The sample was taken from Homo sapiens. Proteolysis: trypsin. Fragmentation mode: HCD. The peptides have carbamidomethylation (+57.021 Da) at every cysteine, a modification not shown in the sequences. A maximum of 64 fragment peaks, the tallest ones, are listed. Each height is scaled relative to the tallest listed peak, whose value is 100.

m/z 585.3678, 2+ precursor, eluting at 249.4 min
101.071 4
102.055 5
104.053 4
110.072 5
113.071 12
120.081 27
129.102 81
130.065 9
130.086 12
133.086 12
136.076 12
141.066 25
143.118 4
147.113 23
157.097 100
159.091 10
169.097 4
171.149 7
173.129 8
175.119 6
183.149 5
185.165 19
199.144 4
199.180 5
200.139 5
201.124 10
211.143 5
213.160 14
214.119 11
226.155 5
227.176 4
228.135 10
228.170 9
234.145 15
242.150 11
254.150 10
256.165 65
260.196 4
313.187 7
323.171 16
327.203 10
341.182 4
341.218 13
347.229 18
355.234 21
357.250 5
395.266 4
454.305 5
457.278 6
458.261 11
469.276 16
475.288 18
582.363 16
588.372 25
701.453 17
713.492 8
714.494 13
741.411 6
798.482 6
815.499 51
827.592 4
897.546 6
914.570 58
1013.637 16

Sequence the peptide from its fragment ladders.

A neutral mass of 1168.721 Da follows from the precursor at m/z 585.3678 with charge 2+.

The y ladder begins at 19.018 (water plus a proton) and is read from the C-terminus:
y1 147.113: +128.095 = K
y2 234.145: +87.032 = S
y3 347.229: +113.084 = L/I
y4 475.288: +128.059 = Q
y5 588.372: +113.084 = L/I
y6 701.453: +113.081 = L/I
y7 815.499: +114.046 = N
y8 914.570: +99.071 = V
y9 1013.637: +99.067 = V
The gap from the last y ion to the whole peptide (MH+) is 156.09, which corresponds to a gap that fits R, or G + V (order open)

Series: b; read from: N-terminus; start: a proton (1.007):
b? 157.097: +156.090 = a gap that fits R, or G + V (order open)
b? 256.165: +99.068 = V
b? 355.234: +99.069 = V
b? 469.276: +114.042 = N
b? 582.363: +113.087 = L/I

These singly charged ions give only part of the sequence: {156.090}VVNLLQLSK. L is written for L/I.

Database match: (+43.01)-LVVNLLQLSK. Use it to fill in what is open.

Gap 156.090 -> (+43.01)-L (156.090)
Calculated mass 1168.718 Da; observed 1168.721 Da.

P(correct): 99%
Identified fragments: Imm-Q 101.071; a1 129.102; y1-17 130.086; y1 147.113; b1 157.097; int(VV-28) 171.149; int(LS-28) 173.129; int(VV) 199.144; int(LL-28) 199.180; int(NL-28) 200.139; int(LS) 201.124; int(VN) 214.119; int(LL) 227.176; int(NL) 228.135; a2 228.170; y2 234.145; int(LQ) 242.150; b2 256.165; int(VVN) 313.187; int(VNL) 327.203; int(NLL) 341.218; y3 347.229; b3 355.234; y4-18 457.278; y4-17 458.261; b4 469.276; y4 475.288; b5 582.363; y5 588.372; y6 701.453; y7 815.499; y8-17 897.546; y8 914.570; y9 1013.637